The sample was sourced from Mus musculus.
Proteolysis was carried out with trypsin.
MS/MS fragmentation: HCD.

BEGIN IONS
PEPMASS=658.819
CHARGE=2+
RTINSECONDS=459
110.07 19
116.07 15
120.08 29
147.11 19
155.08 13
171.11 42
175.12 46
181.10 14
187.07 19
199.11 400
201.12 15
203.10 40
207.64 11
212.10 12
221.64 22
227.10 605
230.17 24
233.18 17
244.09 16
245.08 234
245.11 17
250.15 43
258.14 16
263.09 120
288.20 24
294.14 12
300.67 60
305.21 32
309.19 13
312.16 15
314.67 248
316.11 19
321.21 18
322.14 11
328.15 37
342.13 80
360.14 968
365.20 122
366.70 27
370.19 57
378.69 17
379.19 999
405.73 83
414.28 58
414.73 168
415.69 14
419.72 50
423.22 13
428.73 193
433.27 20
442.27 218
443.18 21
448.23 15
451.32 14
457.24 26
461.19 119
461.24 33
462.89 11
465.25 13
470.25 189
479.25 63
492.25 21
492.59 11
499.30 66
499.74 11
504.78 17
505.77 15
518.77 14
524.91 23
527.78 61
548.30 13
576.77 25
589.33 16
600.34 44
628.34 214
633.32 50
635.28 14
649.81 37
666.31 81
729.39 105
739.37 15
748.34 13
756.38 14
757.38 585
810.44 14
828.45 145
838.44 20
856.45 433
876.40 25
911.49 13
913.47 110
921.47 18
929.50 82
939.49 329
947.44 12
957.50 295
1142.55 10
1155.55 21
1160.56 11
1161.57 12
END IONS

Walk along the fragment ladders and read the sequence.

The precursor, m/z 658.819 with charge state 2+, has neutral mass 1315.623 Da.

From a start of water plus a proton (19.018), the y ions read from the C-terminal end:
y2 263.09: +244.07 = a gap, perhaps D + E, or M(+15.99) + P
y3 360.14: +97.05 = P
y4 461.19: +101.05 = T
What is left from the last y ion to MH+: 855.44 = a gap of unknown composition

b series, read from the N-terminus, starting from a proton (1.007):
b1 442.27: +441.26 = H with the terminal +304.21
b2 499.30: +57.03 = G
b3 628.34: +129.04 = E
b4 757.38: +129.04 = E
b5 856.45: +99.07 = V
b6 957.50: +101.05 = T
Last b -> MH+ - H2O (whole peptide): 341.12 = a gap of unknown composition

That gives (tmtpro)-HGEEVTP<244.07>; these steps do not settle the rest.

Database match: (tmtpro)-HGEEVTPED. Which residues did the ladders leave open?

ED accounts for the 244.07 gap (calc. 244.070).
Its calculated mass is 1315.622 Da, and the precursor gives 1315.623.

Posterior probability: 0.99
Labelled peaks:
mz,ion
110.07,immonium H
171.11,int TP-CO
181.10,int TP-H2O
187.07,int GE
199.11,int TP
201.12,int VT
227.10,int PE
245.08,y2-H2O
263.09,y2
305.21,tag ion
316.11,int GEE
328.15,int TPE
342.13,y3-H2O
360.14,y3
370.19,b4-H2O²⁺
379.19,b4²⁺
414.28,a1
419.72,b5-H2O²⁺
428.73,b5²⁺
442.27,b1
443.18,y4-H2O
461.19,y4
470.25,b6-H2O²⁺
479.25,b6²⁺
499.30,b2
518.77,b7-H2O²⁺
527.78,b7²⁺
600.34,a3
628.34,b3
649.81,parent-H2O²⁺
729.39,a4
739.37,b4-H2O
757.38,b4
828.45,a5
838.44,b5-H2O
856.45,b5
929.50,a6
939.49,b6-H2O
957.50,b6